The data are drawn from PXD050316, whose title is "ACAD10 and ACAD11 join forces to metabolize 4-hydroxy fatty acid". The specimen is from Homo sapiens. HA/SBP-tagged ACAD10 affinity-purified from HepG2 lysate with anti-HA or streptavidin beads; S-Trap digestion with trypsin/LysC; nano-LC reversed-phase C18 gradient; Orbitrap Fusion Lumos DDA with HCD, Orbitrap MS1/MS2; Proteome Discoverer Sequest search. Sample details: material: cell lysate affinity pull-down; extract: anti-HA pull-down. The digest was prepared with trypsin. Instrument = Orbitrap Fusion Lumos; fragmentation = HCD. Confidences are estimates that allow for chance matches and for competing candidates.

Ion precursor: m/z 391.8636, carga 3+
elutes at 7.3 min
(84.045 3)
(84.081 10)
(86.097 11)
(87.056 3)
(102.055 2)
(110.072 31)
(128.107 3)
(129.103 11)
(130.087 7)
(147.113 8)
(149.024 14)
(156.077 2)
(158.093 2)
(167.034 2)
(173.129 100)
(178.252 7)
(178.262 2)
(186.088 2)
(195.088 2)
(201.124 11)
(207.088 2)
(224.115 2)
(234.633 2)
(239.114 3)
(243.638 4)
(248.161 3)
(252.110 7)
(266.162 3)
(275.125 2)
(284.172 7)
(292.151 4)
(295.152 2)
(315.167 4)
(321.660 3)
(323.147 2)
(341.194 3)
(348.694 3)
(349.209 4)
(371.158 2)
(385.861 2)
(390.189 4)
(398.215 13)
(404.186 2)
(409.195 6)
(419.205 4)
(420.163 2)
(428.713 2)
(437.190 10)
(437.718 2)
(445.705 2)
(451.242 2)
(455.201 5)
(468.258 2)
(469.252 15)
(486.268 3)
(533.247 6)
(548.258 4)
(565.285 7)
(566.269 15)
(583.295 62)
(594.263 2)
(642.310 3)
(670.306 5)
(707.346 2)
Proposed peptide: EGLHNHHTTK
Probability correct: 99%
Alternatives: none
Chemical formula: C49H76N18O16
Error: +0.3 ppm
Explained intensity: 29%
Backbone bonds with an ion: 5 of 9
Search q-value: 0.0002
Observed mass: 1172.569 Da
Order not shown by the fragments: E1-L3, H4-H6
Interpreted peaks:
110.07: Imm-H
129.10: y1-H2O+
86.10: Imm-L/I
84.08: Imm-K-NH3
147.11: y1+
130.09: y1-NH3+
533.25: b5-H2O+
455.20: b8-NH3++
670.31: b6-H2O+
292.15: y7+++
243.64: y4++
349.21: y3+
419.21: b4-H2O+
486.27: y4+
248.16: y2+
87.06: Imm-N
84.05: Imm-E-H2O
437.72: y7++
102.06: a1+
404.19: b7-H2O++
234.63: y4-H2O++
428.71: y7-H2O++
468.26: y4-H2O+
385.86: prec-H2O+++